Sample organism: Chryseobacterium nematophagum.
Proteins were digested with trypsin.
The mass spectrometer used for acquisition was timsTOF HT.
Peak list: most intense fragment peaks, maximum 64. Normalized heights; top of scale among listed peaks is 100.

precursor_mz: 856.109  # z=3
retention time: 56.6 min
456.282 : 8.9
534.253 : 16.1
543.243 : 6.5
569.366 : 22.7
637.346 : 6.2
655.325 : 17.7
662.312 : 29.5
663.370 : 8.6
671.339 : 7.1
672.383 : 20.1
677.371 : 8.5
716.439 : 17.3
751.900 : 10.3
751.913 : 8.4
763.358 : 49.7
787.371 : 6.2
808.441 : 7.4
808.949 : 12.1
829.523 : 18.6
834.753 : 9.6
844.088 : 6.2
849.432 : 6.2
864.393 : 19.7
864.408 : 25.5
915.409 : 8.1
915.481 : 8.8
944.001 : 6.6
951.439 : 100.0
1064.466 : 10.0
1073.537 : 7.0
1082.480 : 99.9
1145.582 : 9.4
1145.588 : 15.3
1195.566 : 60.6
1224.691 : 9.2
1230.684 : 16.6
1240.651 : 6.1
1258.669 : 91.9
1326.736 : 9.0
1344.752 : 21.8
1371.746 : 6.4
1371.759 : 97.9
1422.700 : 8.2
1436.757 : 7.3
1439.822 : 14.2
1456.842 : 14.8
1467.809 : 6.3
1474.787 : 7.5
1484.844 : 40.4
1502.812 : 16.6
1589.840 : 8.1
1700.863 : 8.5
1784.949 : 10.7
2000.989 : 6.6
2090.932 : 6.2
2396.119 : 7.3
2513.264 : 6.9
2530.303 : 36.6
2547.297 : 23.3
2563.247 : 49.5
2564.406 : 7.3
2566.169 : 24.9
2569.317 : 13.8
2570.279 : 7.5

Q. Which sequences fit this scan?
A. IKDVIFLDEANILMSTTQDGSQK, probability 99%

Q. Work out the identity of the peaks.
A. y5 = 534.253, y6 = 662.312, y7 = 763.358, y8 = 864.408, y9 = 951.439, y10 = 1082.480, y11 = 1195.566, y13 = 1422.700, b4 = 456.282, b5 = 569.366, b6 = 716.439, b7 = 829.523, b11 = 1258.669, b12 = 1371.746, b13 = 1484.844, b14++ = 808.441, y10-H2O = 1064.466, b11-H2O = 1240.651, b12-H2O++ = 677.371, b13-NH3 = 1467.809, b17-H2O++ = 944.001, a13 = 1456.842, b14++ 13C = 808.949

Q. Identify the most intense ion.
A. The ion at m/z 951.439 is y9, corresponding to the last 9 residues (STTQDGSQK), charge 1+.